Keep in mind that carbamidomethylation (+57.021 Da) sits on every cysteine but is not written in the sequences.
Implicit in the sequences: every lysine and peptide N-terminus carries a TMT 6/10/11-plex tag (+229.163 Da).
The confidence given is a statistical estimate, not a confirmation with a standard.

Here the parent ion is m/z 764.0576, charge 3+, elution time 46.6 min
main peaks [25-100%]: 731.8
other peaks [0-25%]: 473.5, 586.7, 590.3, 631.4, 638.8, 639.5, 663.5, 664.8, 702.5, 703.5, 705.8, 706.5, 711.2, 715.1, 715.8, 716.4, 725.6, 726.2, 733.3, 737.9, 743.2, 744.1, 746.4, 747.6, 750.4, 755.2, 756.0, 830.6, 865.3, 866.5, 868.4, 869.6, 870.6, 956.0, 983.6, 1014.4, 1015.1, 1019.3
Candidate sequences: {"ENS[Phospho]AAPSPGRPQSASPAK": "unlikely, 35%", "ENSAAPSPGRPQSAS[Phospho]PAK": "unlikely, 25%", "ENSAAPS[Phospho]PGRPQSASPAK": "unlikely, 25%"}
Positional isomers that this scan does not fully resolve.
Fragment ions (first sequence):
ion	m/z
b10-H3PO4++	590.3
precursor-H3PO4+++	731.8
b14++	830.6
b7-H3PO4+	868.4
b7-H3PO4+ isotope	869.6
y8+	1014.4

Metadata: This one is from Mus musculus. The sample: material: striatum; treatment: L-DOPA; extract: phosphopeptide enrichment (Fe-NTA). The proteins underwent trypsin digestion. The fragmentation method was CID, and the measurements were made on Orbitrap Fusion. Fragment tolerance: 0.5 m/z.